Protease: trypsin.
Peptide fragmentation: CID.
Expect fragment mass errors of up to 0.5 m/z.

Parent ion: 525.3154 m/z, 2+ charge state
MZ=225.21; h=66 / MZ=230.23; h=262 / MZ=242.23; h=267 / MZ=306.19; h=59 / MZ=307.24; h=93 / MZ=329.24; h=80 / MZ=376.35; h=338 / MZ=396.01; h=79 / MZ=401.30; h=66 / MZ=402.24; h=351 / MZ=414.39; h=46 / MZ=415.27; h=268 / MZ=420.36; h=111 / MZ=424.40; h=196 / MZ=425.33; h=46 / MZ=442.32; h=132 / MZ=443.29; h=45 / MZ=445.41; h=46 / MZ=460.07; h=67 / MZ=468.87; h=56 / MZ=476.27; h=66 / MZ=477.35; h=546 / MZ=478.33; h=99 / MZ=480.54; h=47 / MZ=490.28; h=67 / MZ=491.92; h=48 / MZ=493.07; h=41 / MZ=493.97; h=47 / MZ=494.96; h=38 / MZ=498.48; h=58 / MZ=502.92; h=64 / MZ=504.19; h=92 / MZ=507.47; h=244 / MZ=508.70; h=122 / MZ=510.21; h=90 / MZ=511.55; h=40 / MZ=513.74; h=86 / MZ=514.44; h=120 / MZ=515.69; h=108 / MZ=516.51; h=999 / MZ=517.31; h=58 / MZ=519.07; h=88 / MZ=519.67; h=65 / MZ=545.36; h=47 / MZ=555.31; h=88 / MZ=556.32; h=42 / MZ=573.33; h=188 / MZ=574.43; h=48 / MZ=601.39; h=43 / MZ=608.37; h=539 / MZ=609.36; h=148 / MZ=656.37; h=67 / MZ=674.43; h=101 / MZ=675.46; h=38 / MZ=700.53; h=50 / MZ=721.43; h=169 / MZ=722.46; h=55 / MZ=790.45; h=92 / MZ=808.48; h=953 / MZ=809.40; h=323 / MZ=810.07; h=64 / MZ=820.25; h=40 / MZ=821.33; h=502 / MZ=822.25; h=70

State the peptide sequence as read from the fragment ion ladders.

A neutral mass of 1048.616 Da follows from the precursor at m/z 525.3154 with charge 2+.

The y ions, taken from the C-terminus, build up from water plus a proton (19.018):
y1 376.35: +357.33 = K(+229.16)
y2 477.35: +101.00 = T
y3 608.37: +131.02 = M
y4 721.43: +113.06 = L/I
y5 808.48: +87.05 = S
The whole peptide (MH+) lies 241.14 above the last y ion, matching a gap that could be L/I + Q

b series read N-terminus first; origin at a proton (1.007):
b2 242.23: +241.22 = a gap that could be L/I + Q
b3 329.24: +87.01 = S
b4 442.32: +113.08 = L/I
b5 573.33: +131.01 = M
b6 674.43: +101.10 = T
Step from the final b ion to the whole peptide (MH+ - H2O): 357.18 = K(+229.16)

Reading, N- to C-terminus: [241.22 Da]SLMTK[+229.1629] (unresolved stretches are given as masses). L is written for L/I.

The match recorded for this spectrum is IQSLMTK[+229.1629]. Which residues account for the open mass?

Gap 241.22 -> IQ (241.143)
Calculated mass 1048.615 Da; observed 1048.616 Da.

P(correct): 0.99
Matched peaks:
m/z 376.35: y1
m/z 477.35: y2
m/z 608.37: y3
m/z 721.43: y4
m/z 808.48: y5
m/z 242.23: b2
m/z 329.24: b3
m/z 442.32: b4
m/z 573.33: b5
m/z 674.43: b6
m/z 790.45: y5-18
m/z 225.21: b2-17
m/z 555.31: b5-18
m/z 656.37: b6-18
m/z 545.36: a5
m/z 516.51: prec-18(2+)
m/z 443.29: b4 isotope
m/z 478.33: y2 isotope
m/z 574.43: b5 isotope
m/z 609.36: y3 isotope
m/z 675.46: b6 isotope
m/z 722.46: y4 isotope
m/z 809.40: y5 isotope